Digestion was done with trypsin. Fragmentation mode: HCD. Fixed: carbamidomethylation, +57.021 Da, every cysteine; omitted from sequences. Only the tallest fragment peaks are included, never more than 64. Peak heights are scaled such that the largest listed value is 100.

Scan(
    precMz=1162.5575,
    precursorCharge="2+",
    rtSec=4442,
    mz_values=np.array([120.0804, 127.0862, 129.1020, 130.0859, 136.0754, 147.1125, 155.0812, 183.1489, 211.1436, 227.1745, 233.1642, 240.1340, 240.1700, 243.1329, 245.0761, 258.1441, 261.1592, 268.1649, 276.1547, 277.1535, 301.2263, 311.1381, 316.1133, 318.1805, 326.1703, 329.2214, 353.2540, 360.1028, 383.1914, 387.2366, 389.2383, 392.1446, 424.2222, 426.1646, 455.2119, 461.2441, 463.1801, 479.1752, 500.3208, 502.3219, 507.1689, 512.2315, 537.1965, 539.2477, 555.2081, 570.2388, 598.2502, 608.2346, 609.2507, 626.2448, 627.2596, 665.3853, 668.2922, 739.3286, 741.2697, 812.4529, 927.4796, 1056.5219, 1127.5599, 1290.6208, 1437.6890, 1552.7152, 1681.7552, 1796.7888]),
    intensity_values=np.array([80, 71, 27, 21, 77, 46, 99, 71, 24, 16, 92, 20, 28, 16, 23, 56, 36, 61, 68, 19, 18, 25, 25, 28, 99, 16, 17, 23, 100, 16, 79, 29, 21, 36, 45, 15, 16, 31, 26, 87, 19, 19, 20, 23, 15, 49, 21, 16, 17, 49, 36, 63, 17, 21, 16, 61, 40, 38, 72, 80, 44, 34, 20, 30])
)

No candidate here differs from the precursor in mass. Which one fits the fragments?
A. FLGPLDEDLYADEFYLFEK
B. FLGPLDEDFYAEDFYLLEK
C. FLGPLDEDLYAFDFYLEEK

Choose B, FLGPLDEDFYAEDFYLLEK. Count of matched b and y ions: 8 for A, 16 for B and 8 for C.

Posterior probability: 99%
Fragment assignments:
- 120.0804: F immonium
- 127.0862: internal GP-CO
- 129.1020: y1-H2O
- 130.0859: y1-NH3
- 136.0754: Y immonium
- 147.1125: y1
- 155.0812: internal GP
- 183.1489: internal PL-CO
- 211.1436: internal PL
- 227.1745: internal LL
- 233.1642: a2
- 243.1329: internal LE
- 245.0761: internal DE
- 258.1441: y2-H2O
- 261.1592: b2
- 268.1649: internal LGP
- 276.1547: y2
- 277.1535: internal YL
- 311.1381: internal FY
- 316.1133: internal AED
- 318.1805: b3
- 326.1703: internal PLD
- 360.1028: internal DED
- 383.1914: internal GPLD
- 389.2383: y3
- 392.1446: internal EDF
- 424.2222: internal FYL
- 426.1646: internal DFY
- 455.2119: internal PLDE
- 463.1801: internal AEDF
- 479.1752: internal YAED
- 502.3219: y4
- 507.1689: internal DEDF
- 539.2477: internal DFYL
- 555.2081: internal EDFY
- 570.2388: internal PLDED
- 665.3853: y5
- 812.4529: y6
- 927.4796: y7
- 1056.5219: y8
- 1127.5599: y9
- 1290.6208: y10
- 1437.6890: y11
- 1552.7152: y12
- 1681.7552: y13
- 1796.7888: y14